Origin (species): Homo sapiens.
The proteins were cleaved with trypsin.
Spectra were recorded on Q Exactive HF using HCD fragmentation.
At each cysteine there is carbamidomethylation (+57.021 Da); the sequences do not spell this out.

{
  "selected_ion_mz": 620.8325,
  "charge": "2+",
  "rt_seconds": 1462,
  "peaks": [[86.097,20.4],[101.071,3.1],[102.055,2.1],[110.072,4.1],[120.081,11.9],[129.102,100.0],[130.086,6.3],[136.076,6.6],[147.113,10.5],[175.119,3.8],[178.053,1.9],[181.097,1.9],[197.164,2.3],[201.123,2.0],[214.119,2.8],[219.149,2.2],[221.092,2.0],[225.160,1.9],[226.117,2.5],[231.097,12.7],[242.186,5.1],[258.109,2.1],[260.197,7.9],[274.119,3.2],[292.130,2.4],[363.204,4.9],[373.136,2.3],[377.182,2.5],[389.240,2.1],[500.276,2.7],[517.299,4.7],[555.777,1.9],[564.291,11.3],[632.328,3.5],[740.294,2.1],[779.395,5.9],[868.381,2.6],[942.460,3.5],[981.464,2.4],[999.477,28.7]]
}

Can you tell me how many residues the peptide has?
10 amino acid residues.

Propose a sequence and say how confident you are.
1) IKGYFDQELK [99%]

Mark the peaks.
| m/z | ion |
|---|---|
| 86.097 | imm L/I |
| 101.071 | imm Q |
| 102.055 | imm E |
| 120.081 | imm F |
| 129.102 | y1-H2O |
| 130.086 | y1-NH3 |
| 136.076 | imm Y |
| 147.113 | y1 |
| 221.092 | int GY |
| 225.160 | b2-NH3 |
| 242.186 | b2 |
| 258.109 | int QE |
| 260.197 | y2 |
| 373.136 | int DQE |
| 389.240 | y3 |
| 500.276 | y4-NH3 |
| 517.299 | y4 |
| 555.777 | y9-NH3²⁺ |
| 564.291 | y9²⁺ |
| 632.328 | y5 |
| 779.395 | y6 |
| 942.460 | y7 |
| 981.464 | b8 |
| 999.477 | y8 |

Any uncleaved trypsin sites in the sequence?
Yes; the enzyme missed 1, after K2.

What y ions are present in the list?
y1, y2, y3, y4, y5, y6, y7, y8 and y9.